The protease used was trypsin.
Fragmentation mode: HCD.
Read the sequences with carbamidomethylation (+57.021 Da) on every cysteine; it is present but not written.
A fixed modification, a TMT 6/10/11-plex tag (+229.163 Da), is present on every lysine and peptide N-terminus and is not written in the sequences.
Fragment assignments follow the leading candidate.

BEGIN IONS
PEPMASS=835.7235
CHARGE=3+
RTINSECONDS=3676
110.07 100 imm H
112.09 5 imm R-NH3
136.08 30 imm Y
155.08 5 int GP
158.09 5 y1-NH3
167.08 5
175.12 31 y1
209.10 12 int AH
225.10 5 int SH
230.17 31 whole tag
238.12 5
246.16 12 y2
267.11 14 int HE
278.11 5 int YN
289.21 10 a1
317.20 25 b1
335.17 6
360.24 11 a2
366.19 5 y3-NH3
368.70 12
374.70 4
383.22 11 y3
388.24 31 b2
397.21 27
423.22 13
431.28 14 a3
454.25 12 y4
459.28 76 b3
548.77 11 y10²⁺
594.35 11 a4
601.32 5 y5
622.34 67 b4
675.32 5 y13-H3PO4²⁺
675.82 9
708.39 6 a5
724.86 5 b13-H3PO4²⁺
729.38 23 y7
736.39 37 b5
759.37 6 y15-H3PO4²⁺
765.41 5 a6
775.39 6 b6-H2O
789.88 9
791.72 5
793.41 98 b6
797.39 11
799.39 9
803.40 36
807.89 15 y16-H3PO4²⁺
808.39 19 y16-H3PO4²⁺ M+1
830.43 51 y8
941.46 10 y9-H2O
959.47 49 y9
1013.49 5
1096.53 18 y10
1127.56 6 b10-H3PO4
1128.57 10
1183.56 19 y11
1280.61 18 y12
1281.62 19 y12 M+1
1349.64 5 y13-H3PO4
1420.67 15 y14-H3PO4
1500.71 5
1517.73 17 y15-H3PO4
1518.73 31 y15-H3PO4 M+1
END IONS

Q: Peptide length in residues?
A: It has 22 residues.

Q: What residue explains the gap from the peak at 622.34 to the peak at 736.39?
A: The spacing comes out at 114.05. That corresponds to asparagine (N), residue mass 114.04.

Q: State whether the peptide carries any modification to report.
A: Yes. Mods: phosphorylation on S10.

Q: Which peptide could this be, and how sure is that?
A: {"SAAYNGPPAS[+79.9663]PSHETGAFAHAR": "confident"}

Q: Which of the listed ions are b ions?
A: b1, b2, b3, b4, b5 and b6.

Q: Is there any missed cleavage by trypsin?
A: The peptide contains none.

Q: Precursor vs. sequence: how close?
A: Compared with the calculated m/z (835.7218), the error amounts to +2.0 ppm.

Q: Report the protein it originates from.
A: Serine/threonine-protein kinase MARK1 (Mark1, Q8VHJ5), residues 624 to 645.